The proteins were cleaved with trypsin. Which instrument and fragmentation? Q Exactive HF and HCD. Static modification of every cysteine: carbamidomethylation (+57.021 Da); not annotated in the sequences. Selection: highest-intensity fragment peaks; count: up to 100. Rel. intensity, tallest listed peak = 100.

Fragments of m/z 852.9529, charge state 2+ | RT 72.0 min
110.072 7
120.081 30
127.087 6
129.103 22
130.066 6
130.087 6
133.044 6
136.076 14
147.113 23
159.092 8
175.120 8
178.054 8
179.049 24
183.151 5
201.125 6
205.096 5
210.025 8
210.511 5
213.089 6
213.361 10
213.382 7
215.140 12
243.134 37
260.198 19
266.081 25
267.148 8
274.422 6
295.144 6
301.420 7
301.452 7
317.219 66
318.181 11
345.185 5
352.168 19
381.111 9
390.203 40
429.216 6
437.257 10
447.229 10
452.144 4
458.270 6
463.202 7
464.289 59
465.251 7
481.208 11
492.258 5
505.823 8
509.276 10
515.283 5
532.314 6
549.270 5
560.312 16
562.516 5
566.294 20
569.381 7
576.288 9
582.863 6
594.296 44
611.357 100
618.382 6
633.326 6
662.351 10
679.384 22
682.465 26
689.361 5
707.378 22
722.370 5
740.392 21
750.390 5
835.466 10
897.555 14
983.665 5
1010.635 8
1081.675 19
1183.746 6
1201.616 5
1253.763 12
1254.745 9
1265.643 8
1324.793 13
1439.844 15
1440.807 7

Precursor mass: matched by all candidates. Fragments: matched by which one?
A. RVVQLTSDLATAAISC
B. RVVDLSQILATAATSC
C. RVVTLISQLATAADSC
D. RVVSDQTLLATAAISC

C - RVVTLISQLATAADSC. The counts of b and y ions that match are 3 for A, 3 for B, 13 for C and 3 for D.

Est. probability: 99%
Peak assignments:
C(cam) immonium	133.044
y1	179.049
y2	266.081
y3	381.111
y4	452.144
b9 2+	505.823
b5	569.381
b11-H2O 2+	582.863
b12-H2O 2+	618.382
b6	682.465
b8	897.555
b9	1010.635
b10	1081.675
b12	1253.763
b13	1324.793
b14	1439.844